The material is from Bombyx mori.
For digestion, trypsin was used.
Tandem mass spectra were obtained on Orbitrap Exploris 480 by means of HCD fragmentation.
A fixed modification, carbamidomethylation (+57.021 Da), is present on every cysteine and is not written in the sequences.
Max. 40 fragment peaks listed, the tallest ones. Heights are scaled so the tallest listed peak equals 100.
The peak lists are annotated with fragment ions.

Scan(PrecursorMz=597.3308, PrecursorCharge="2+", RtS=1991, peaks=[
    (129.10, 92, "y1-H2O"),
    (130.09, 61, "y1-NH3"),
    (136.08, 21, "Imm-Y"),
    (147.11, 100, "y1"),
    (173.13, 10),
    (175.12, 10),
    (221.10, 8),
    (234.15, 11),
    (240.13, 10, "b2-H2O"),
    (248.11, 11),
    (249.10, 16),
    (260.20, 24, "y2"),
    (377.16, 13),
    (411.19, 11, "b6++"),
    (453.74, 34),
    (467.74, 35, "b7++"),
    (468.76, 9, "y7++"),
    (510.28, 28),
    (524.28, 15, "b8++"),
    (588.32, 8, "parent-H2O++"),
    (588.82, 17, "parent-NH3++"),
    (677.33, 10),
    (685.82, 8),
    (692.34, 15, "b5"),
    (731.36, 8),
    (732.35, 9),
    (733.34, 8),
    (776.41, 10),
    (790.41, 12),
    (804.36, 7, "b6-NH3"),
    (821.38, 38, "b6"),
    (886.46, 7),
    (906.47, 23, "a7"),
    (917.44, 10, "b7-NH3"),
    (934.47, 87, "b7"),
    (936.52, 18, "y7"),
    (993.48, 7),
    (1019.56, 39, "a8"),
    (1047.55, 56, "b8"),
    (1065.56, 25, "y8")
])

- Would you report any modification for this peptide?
  No reportable modification.

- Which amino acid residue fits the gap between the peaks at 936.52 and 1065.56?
  The distance between the peaks is 129.04, which fits the residue mass of glutamate (E), 129.04.

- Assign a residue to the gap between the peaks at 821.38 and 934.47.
  With a residue mass of 113.08, leucine or isoleucine (L/I) matches the gap of 113.09.

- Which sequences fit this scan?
  KEYRDELIK
Match probability: 0.99

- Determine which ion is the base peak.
  The signal at m/z 147.11 corresponds to y1, namely the last residue (K), charge 1+.

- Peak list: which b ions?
  b5, b6, b7 and b8.